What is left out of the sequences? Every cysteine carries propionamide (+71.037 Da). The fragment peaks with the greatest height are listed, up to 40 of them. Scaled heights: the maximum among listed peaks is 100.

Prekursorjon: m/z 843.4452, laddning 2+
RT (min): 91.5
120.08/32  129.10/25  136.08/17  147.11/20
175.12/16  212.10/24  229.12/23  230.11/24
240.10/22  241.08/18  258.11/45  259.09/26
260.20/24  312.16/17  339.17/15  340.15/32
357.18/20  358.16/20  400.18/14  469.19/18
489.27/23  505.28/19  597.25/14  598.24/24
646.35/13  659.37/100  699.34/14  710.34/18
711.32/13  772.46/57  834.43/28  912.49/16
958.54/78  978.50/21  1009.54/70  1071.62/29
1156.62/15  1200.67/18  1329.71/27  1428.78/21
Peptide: QEVEELWIGLNDLK
Estimated confidence: 99%
Could also be: none close
Chemical formula: C76H120N18O25
Monoisotopic mass: 1684.8672 Da
Precursor error: +5.1 ppm
Explained intensity: 74%
Backbone bonds with an ion: 10 of 13
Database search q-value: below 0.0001
From protein: C-type mannose receptor 2 (MRC2, Q9UBG0)
Location: 435-448
Annotated peaks: 129.10 (y1-H2O) | 147.11 (y1) | 229.12 (internal EV) | 230.11 (a2) | 240.10 (b2-H2O) | 241.08 (b2-NH3) | 258.11 (b2) | 259.09 (internal EE) | 260.20 (y2) | 339.17 (b3-H2O) | 340.15 (b3-NH3) | 357.18 (b3) | 358.16 (internal EVE) | 400.18 (internal GLND) | 469.19 (b4-NH3) | 489.27 (y4) | 597.25 (b5-H2O) | 598.24 (b5-NH3) | 659.37 (y6) | 710.34 (b6-H2O) | 711.32 (b6-NH3) | 772.46 (y7) | 834.43 (precursor-H2O++) | 958.54 (y8) | 1071.62 (y9) | 1200.67 (y10) | 1329.71 (y11) | 1428.78 (y12)

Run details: The sample was taken from Homo sapiens. The protein sample was treated with trypsin for digestion. The fragmentation method was HCD, and the measurements were made on Q Exactive HF.